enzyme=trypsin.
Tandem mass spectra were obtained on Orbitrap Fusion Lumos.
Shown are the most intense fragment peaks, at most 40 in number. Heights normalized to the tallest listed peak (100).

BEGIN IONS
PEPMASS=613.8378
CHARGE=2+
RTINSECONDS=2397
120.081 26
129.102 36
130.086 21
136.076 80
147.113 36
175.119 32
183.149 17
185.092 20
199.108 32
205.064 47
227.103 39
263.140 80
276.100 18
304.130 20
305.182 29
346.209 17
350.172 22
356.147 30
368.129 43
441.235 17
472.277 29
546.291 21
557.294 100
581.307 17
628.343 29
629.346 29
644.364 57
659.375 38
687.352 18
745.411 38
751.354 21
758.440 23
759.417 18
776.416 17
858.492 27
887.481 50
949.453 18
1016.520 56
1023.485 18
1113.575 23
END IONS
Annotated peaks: [(129.102, "y1-H2O"), (130.086, "y1-NH3"), (147.113, "y1"), (183.149, "a2"), (346.209, "y3"), (356.147, "int(PEE)"), (546.291, "y5"), (557.294, "y10(2+)"), (659.375, "y6"), (758.440, "y7"), (887.481, "y8"), (1016.520, "y9"), (1113.575, "y10")]
Candidates:
1. LPEEVLAQ(+0.98)AQK (fairly high)
PTMs: deamidation on Q8
Monoisotopic mass: 1225.6554 Da
Bonds covered: 8 of 10